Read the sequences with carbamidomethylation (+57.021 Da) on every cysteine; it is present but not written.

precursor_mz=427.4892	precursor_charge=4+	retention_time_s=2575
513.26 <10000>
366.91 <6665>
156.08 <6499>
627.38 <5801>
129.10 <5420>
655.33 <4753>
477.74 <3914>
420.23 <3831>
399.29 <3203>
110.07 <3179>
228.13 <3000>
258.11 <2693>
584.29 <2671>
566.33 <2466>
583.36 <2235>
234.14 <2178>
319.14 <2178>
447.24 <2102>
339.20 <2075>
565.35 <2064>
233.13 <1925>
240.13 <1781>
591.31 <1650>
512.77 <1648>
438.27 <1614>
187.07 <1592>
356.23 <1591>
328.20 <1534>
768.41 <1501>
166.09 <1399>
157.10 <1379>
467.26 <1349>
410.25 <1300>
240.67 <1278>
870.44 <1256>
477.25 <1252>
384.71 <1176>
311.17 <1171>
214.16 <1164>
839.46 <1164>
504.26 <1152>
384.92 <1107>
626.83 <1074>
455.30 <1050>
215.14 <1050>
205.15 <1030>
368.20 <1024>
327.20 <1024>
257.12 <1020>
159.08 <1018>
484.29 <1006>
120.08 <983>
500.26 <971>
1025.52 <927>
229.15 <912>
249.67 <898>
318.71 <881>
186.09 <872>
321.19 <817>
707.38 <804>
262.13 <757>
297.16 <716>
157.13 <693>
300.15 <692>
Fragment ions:
y1 +H: 156.08
y2 +Y: 319.14
y3 +K: 447.24
y4 +H: 584.29
y5 +A: 655.33
y6 +L: 768.41
y6++: 384.71
y7 +A: 839.46
y7++: 420.23
y8++ +N(deam): 477.74
y9 +A: 1025.52
y9++: 513.26
y11++ +GV: 591.31
y12++ +A: 626.83
b3 +QKV: 356.23
b4 +V: 455.30
b6 +AG: 583.36
b2-NH3: 240.13
b2-H2O++: 120.08
b3-NH3: 339.20
b4-NH3: 438.27
b6-H2O: 565.35
b6-NH3: 566.33
internal GV-CO: 129.10
internal GV: 157.10
internal AN(deam)-CO: 159.08
internal AN(deam): 187.07
internal VAG: 228.13
internal AN(deam)A: 258.11
internal N(deam)AL: 300.15
internal VVAG: 327.20
internal AHKY: 500.26
immonium H: 110.07
Peptide: QKVVAGVAN(deam)ALAHKYH (confident)
Formula: C77H123N23O21
Theoretical neutral mass: 1705.9264 Da
Error: +0.8 ppm
Share of listed intensity explained: 63%
Order taken from the database: Q1-V3

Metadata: The biological source of the sample is Homo sapiens. Which fragmentation method? HCD.